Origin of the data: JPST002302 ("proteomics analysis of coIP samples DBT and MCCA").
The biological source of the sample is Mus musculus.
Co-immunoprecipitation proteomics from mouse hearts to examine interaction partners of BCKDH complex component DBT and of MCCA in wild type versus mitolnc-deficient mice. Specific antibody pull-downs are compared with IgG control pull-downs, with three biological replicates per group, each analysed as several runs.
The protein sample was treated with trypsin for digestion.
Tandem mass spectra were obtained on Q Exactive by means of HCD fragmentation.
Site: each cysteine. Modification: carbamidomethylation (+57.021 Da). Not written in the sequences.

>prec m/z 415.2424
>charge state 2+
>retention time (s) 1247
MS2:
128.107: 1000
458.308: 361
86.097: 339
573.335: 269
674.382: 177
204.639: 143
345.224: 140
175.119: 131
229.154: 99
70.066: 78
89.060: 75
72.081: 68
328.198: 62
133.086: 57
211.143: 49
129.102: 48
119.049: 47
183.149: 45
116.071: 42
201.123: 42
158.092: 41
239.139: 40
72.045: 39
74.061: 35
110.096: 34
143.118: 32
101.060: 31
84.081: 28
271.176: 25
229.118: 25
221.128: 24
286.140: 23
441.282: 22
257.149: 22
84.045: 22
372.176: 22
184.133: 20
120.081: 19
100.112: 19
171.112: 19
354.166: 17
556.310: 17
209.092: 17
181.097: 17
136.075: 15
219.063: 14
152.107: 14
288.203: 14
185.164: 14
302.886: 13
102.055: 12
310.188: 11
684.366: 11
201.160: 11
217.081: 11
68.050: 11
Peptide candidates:
* (+42.01)-LTDIGIR	0.99
Formula: C36H64N10O12 | Precursor error: -0.3 ppm | Order taken from the database: none
Annotated peaks:
m/z 74.061: T immonium
m/z 86.097: L/I immonium
m/z 128.107: a1+
m/z 143.118: int IG-CO
m/z 158.092: y1-NH3+
m/z 171.112: int IG
m/z 175.119: y1+
m/z 201.123: int DI-CO
m/z 217.081: int TD
m/z 229.118: int DI
m/z 229.154: a2+
m/z 239.139: b2-H2O+
m/z 257.149: b2+
m/z 271.176: y2-NH3+
m/z 286.140: int DIG
m/z 288.203: y2+
m/z 328.198: y3-NH3+
m/z 345.224: y3+
m/z 354.166: b3-H2O+
m/z 372.176: b3+
m/z 441.282: y4-NH3+
m/z 458.308: y4+
m/z 556.310: y5-NH3+
m/z 573.335: y5+
m/z 674.382: y6+